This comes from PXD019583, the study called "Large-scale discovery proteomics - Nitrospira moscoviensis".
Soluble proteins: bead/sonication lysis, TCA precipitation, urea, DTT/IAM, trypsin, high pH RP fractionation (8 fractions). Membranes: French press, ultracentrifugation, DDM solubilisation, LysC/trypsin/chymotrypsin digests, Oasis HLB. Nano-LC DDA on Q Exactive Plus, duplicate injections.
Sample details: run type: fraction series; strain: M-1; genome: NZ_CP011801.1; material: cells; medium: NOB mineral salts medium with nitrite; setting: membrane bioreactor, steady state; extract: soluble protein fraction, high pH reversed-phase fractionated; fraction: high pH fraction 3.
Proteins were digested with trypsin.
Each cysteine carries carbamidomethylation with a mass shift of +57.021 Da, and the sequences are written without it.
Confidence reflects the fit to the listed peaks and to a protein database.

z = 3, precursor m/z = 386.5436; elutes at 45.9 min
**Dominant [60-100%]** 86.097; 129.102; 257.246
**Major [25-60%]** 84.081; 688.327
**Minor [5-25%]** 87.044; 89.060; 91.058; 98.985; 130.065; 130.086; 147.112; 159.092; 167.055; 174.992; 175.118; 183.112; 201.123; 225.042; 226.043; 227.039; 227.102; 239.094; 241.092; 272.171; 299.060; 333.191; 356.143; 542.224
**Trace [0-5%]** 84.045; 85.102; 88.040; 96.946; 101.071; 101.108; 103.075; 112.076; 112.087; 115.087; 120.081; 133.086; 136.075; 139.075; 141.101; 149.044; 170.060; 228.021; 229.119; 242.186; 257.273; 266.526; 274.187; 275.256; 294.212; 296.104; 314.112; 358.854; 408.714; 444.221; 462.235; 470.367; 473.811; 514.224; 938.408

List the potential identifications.
LDLKPEEWK, probability 99%

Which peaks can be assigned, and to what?
147.112 = y1, 333.191 = y2, 462.235 = y3, 688.327 = y5, 408.714 = y6^2, 229.119 = b2, 129.102 = y1-H2O, 130.086 = y1-NH3, 444.221 = y3-H2O, 201.123 = a2, 356.143 = int. PEE, 542.224 = int. PEEW, 84.045 = E-H2O immonium, 84.081 = K-NH3 immonium, 86.097 = L/I immonium, 88.040 = D immonium, 101.108 = K immonium, 159.092 = W immonium

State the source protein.
Uncharacterized protein (NITMOv2_0040, A0A0K2G6L0), residues 54 to 62.

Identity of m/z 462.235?
m/z 462.235 is identified as y3, representing the last 3 residues (EWK), charge 1+.